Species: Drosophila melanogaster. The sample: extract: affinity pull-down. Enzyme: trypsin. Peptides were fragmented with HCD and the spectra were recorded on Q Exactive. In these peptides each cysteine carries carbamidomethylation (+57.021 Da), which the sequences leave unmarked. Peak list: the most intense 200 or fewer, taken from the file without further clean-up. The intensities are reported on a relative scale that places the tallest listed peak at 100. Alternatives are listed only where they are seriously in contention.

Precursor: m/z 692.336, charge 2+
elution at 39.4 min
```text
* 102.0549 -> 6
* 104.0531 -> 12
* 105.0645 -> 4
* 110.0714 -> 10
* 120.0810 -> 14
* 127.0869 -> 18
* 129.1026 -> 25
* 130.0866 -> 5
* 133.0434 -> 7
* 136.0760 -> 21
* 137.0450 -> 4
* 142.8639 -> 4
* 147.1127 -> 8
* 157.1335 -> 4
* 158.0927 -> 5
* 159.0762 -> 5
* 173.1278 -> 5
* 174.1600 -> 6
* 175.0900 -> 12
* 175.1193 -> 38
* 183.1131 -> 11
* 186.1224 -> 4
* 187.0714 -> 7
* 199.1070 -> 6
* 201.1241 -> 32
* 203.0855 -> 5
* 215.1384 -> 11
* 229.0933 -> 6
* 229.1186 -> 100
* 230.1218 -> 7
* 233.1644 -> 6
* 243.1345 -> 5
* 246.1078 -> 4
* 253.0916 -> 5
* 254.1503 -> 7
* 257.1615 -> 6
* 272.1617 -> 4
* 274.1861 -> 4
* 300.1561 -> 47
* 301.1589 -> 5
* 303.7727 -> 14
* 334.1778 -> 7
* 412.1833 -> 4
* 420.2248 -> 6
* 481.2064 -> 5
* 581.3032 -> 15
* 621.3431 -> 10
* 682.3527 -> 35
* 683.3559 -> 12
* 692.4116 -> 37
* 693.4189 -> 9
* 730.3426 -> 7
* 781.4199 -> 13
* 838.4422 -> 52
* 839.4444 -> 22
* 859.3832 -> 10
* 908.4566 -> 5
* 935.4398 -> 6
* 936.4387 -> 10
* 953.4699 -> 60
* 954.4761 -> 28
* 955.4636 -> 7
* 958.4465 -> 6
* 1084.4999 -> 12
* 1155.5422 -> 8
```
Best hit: IDAMN[Deamidated]GVTGSYVR, probability 0.99
Elemental formula: C58H94N16O21S
Calculated monoisotopic mass: 1382.6500 Da
Share of listed intensity explained: 66%
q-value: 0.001
Protein: Phosphoglucomutase 1 (Pgm1, Q9VUY9)
Observed mass: 1382.657 Da
Order taken from the database: I1-D2, G9-Y11
Peak identities:
* 229.1186 = b2
* 953.4699 = y9
* 838.4422 = y8
* 300.1561 = b3
* 175.1193 = y1
* 682.3527 = y6
* 201.1241 = a2
* 954.4761 = y9 iso1
* 839.4444 = y8 iso1
* 136.0760 = imm. Y
* 581.3032 = y5
* 781.4199 = y7
* 1084.4999 = y10
* 104.0531 = imm. M
* 683.3559 = y6 iso1
* 175.0900 = int AM-CO
* 936.4387 = y9-NH3
* 1155.5422 = y11
* 187.0714 = int DA
* 230.1218 = b2 iso1
* 420.2248 = y3-NH3
* 257.1615 = y2-NH3
* 159.0762 = int TG
* 301.1589 = b3 iso1
* 203.0855 = int AM
* 158.0927 = y1-NH3
* 246.1078 = int TGS
* 274.1861 = y2
* 272.1617 = a3